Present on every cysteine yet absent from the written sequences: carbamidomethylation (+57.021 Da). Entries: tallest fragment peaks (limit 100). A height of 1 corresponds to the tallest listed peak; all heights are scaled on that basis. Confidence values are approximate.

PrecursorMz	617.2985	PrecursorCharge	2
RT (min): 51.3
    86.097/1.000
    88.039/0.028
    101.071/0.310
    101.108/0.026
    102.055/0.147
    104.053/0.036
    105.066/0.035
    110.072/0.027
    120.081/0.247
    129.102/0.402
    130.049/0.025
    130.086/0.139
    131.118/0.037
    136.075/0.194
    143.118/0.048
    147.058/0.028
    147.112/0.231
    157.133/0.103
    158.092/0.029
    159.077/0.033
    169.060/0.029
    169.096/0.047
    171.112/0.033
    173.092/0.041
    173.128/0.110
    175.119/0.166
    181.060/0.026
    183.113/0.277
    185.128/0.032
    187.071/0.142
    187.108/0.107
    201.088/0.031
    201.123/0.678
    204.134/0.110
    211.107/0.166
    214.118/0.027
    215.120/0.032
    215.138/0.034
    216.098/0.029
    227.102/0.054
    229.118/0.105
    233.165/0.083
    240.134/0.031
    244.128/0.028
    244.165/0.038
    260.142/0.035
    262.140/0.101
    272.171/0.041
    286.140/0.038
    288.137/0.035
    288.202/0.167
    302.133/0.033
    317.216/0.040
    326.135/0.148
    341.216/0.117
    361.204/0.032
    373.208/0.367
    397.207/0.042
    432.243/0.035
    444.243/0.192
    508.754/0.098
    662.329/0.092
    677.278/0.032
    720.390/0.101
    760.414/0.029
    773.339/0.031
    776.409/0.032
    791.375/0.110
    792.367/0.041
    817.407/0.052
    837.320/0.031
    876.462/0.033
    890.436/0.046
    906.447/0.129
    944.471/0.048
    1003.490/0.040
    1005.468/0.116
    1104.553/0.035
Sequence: EVDVETEAVDK [near certain]
Chemical formula: C51H84N12O23
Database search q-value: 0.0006
Observed mass: 1232.582 Da
Residues whose order the peaks leave open: T6-E7
Peak identities: a2 201.123; y1-H2O 129.102; y1 147.112; b2-H2O 211.107; b3-H2O 326.135; a1 102.055; y1-NH3 130.086; y9 1005.468; y7 791.375; b2 229.118; y2 262.140; y6 662.329; y8 890.436; int. AVD 286.140; y4 432.243; y10 1104.553; int. TEA 302.133; y3 361.204; y2-H2O 244.128; imm. D 88.039; imm. K 101.108

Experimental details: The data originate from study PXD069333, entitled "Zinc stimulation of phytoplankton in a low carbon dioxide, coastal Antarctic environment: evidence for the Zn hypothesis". Recorded for this sample: organism: marine phytoplankton community (marine metagenome); material: seawater particulate biomass on GFF filter; setting: coastal Antarctic surface ocean, shipboard incubation; treatment: iron. Cleavage enzyme: trypsin. Analysis was carried out on Orbitrap Fusion.